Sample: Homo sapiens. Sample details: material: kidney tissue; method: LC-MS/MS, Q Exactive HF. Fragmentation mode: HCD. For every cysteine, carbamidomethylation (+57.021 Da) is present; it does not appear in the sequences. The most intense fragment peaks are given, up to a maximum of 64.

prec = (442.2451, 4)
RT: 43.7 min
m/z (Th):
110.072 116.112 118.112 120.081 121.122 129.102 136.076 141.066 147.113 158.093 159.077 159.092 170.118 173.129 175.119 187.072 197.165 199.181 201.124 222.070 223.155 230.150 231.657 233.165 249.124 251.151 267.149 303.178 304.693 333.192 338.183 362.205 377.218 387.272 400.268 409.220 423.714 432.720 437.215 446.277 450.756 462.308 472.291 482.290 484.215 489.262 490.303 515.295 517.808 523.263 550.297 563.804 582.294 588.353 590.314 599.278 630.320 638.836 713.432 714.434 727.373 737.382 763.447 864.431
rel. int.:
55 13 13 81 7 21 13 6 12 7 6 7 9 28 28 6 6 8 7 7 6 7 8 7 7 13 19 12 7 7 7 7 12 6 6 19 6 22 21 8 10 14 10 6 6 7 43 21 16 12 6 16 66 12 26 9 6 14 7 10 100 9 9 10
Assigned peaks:
| m/z | ion |
|---|---|
| 147.11 | y1 +K |
| 400.27 | y3 +RP |
| 515.30 | y4 +D |
| 630.32 | y5 +D |
| 727.37 | y6 +P |
| 864.43 | y7 +H |
| 432.72 | y7 2+ |
| 489.26 | y8 2+ +L |
| 582.29 | y10 2+ +GE |
| 638.84 | y11 2+ +I |
| 230.15 | b2 +KT |
| 377.22 | b3 +F |
| 490.30 | b4 +I |
| 129.10 | y1-H2O |
| 423.71 | y7-H2O 2+ |
| 472.29 | b4-H2O |
| 462.31 | a4 |
| 159.08 | int GE-CO |
| 187.07 | int GE |
| 223.16 | int LH-CO |
| 249.12 | int TF |
| 251.15 | int LH |
| 362.21 | int TFI |
| 437.22 | int GELH |
| 484.22 | int PDDR |
| 110.07 | Imm-H |
| 120.08 | Imm-F |
Interpretation: KTFIIGELHPDDRPK
Certainty: firm, 99%
Alternatives: none close
Theoretical neutral mass: 1764.9523 Da | Precursor error: -0.6 ppm | Cleavages seen: 11 of 14 | Taxon: Homo sapiens